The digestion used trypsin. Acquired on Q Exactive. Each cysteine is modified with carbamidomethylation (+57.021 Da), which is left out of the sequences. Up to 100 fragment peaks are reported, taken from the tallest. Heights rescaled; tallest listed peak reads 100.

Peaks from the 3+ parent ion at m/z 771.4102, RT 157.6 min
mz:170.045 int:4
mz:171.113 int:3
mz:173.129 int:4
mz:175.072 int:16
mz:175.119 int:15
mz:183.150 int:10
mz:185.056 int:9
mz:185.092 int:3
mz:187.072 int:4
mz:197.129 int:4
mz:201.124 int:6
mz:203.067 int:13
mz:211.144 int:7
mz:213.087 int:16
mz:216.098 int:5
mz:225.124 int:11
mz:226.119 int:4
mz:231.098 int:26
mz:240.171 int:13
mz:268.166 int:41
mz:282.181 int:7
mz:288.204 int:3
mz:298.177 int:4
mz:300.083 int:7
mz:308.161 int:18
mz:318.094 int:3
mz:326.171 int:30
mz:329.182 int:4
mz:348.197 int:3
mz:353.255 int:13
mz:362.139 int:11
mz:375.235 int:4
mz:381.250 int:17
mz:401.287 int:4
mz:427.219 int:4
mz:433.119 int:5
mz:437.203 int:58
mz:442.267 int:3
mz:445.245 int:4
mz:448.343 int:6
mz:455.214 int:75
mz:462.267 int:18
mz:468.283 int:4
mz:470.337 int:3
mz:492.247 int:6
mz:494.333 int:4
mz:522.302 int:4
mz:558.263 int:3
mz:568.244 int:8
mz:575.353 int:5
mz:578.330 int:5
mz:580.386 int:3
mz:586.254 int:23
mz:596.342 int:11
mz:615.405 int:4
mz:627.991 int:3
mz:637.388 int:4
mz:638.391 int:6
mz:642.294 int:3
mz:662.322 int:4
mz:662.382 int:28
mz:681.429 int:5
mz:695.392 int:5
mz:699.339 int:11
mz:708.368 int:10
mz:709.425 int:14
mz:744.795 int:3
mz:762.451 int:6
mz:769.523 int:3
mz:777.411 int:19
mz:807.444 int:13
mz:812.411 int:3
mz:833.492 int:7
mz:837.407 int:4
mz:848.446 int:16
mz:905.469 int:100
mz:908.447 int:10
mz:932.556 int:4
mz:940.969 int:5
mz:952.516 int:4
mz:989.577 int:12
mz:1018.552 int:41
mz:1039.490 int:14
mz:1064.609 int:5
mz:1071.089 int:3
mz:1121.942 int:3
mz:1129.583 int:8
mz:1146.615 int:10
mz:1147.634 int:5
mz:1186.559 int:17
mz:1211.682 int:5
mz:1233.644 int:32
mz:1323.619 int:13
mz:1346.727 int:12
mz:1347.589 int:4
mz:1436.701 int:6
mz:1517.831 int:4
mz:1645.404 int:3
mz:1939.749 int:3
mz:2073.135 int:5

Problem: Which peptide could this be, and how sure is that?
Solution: [Gln->pyro-Glu]-QLTEMLPGILSQLGADSLSSLR (prob. 99%)

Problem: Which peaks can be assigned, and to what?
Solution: {"y1": 175.119, "y2": 288.204, "y3": 375.235, "y4": 462.267, "y5": 575.353, "y6": 662.382, "y7": 777.411, "y8": 848.446, "y9": 905.469, "y10": 1018.552, "y11": 1146.615, "y12": 1233.644, "y13": 1346.727, "y16 2+": 807.444, "b2": 225.124, "b3": 326.171, "b4": 455.214, "b5": 586.254, "b6": 699.339, "y4-NH3": 445.245, "y11-NH3": 1129.583, "b3-H2O": 308.161, "b4-H2O": 437.203, "b5-H2O": 568.244, "a2": 197.129, "a3": 298.177, "a4": 427.219, "a5": 558.263, "GI internal": 171.113, "LS-CO internal": 173.129, "SS internal": 175.072, "LP-CO internal": 183.150, "DS-H2O internal": 185.056, "AD internal": 187.072, "LS internal": 201.124, "DS internal": 203.067, "LP internal": 211.144, "TE-H2O internal": 213.087, "SQ internal": 216.098, "TE internal": 231.098, "LPG internal": 268.166, "LSQ internal": 329.182, "TEM internal": 362.139, "LPGI internal": 381.250, "ILSQ internal": 442.267, "PGILS internal": 468.283, "PGILSQ internal": 596.342}

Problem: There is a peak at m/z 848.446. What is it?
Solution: Peak m/z 848.446 -> y8: the last 8 residues (ADSLSSLR), charge 1+.